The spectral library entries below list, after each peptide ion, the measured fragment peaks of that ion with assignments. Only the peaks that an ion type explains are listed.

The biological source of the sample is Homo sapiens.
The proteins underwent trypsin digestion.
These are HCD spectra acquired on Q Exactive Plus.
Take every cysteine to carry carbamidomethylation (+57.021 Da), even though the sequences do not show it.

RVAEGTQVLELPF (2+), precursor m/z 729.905
101.071 2 imm(Q)
102.055 4 imm(E)
120.081 14 imm(F)
143.118 2 internal-VA-CO
166.086 2 y1
171.113 3 internal-VA
183.149 3 internal-LP-CO
185.164 3 internal-VL-CO
187.071 2 internal-EG
211.143 4 internal-LP
213.160 2 internal-VL
215.139 7 internal-LE-CO
243.133 8 internal-LE
263.139 100 y2
342.201 2 internal-VLE
362.690 5 b7-H2O(2+)
371.695 3 b7(2+)
376.223 6 y3
421.229 11 b8(2+)
456.258 4 b4
477.773 3 b9(2+)
742.383 15 b7
813.458 4 a8
841.451 24 b8
926.542 3 a9
954.537 9 b9
1055.581 8 a10
1083.578 56 b10
1168.668 15 a11
1196.662 29 b11
ID confidence: 99%

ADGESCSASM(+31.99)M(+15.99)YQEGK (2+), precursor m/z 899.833
129.102 72 y1-H2O
130.085 16 y1-NH3
136.074 21 imm(Y)
147.112 42 y1
159.075 16 a2
186.122 25 y2-H2O
187.070 35 b2
204.133 100 y2
244.090 26 b3
274.101 16 internal-GES
302.097 62 internal-DGE
315.165 63 y3-H2O
333.175 65 y3
345.138 41 a4
355.123 29 b4-H2O
373.135 54 b4
389.127 31 internal-DGES
442.153 29 b5-H2O
444.209 51 y4-NH3
460.165 21 b5
461.235 42 y4
624.291 49 y5
771.330 29 y6
934.349 18 y7
957.393 61 y8-CH4SO
1021.382 66 y8
1028.426 33 y9-CH4SO
1092.427 53 y9
1115.456 69 y10-CH4SO
1179.451 65 y10
1339.488 24 y11
1340.490 33 y11 isotope
1362.513 40 y12-CH4SO
1426.530 48 y12
ID confidence: 90%